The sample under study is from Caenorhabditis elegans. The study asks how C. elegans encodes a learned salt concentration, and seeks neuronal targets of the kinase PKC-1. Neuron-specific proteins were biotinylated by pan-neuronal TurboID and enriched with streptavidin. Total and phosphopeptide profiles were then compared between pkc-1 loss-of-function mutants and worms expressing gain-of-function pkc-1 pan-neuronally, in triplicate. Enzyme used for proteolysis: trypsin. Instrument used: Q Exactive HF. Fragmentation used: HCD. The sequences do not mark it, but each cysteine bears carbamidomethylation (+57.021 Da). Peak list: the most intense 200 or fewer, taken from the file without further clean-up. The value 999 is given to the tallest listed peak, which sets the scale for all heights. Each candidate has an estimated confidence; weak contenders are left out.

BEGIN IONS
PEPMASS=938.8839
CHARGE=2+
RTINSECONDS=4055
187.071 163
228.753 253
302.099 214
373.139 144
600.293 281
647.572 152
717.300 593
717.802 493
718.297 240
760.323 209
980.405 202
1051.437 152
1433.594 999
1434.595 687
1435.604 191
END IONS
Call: GEDAAPGPDAGYCPCPSR (uncertain, 60%)
Assigned peaks:
  1433.594 y13+
  1434.595 y13+ isotope
  717.300 y13++
  717.802 y13++ isotope
  718.297 y13++ 2nd isotope
  302.099 b3+
  1435.604 y13+ 2nd isotope
  187.071 b2+
  373.139 b4+